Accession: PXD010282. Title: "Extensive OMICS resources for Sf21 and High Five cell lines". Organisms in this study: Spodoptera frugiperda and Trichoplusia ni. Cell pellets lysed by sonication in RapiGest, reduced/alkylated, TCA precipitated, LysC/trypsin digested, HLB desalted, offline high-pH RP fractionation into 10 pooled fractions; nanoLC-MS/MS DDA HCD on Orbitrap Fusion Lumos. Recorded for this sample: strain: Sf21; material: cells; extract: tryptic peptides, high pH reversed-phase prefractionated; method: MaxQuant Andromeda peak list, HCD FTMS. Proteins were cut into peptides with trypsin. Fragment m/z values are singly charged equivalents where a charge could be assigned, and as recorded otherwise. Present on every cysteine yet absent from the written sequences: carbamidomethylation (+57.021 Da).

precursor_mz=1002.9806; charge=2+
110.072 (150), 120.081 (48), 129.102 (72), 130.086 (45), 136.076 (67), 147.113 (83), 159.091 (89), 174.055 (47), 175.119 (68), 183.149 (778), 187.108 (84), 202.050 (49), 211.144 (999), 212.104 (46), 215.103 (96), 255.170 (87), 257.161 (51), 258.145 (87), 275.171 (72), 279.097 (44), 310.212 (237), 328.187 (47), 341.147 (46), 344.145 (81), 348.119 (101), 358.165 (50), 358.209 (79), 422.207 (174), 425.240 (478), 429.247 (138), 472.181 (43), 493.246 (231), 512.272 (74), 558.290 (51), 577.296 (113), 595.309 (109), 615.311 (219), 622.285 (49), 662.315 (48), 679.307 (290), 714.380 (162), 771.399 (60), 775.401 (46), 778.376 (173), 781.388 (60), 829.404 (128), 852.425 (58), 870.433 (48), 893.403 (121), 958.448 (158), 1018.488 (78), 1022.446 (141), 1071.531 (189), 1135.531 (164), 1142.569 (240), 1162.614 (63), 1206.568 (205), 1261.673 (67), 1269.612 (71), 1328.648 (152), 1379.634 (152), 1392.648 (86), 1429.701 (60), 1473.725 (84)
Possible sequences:
1) PLVDSTWALEDVGEAM(ox)QK [0.99]
Modified residues: oxidation on M16
Chemical formula: C87H137N21O31S
Error: -2.2 ppm
Intensity explained: 81%
Bond coverage: 16 of 17
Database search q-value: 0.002
Observed mass: 2003.947 Da
Order taken from the database: P1-L2
What each peak is: 211.144 is b2; 183.149 is a2; 425.240 is b4; 679.307 is y6; 1142.569 is y11-CH4SO; 310.212 is b3; 493.246 is y4; 615.311 is y6-CH4SO; 1206.568 is y11; 1071.531 is y10-CH4SO; 422.207 is y3; 778.376 is y7; 1135.531 is y10; 714.380 is y7-CH4SO; 958.448 is y9-CH4SO; 1328.648 is y12-CH4SO; 1022.446 is y9; 429.247 is y4-CH4SO; 829.404 is y8-CH4SO; 893.403 is y8; 595.309 is b6-H2O; 215.103 is internal VD; 159.091 is imm(W); 258.145 is y2-NH3; 1392.648 is y12; 187.108 is internal VD-CO; 147.113 is y1; 344.145 is internal EDV; 358.209 is y3-CH4SO; 512.272 is b5; 129.102 is y1-H2O; 275.171 is y2; 1429.701 is y13-CH4SO; 781.388 is b7-H2O; 852.425 is b8-H2O; 257.161 is y2-H2O; 558.290 is y5-CH4SO; 622.285 is y5; 870.433 is b8; 328.187 is internal LVD; 130.086 is y1-NH3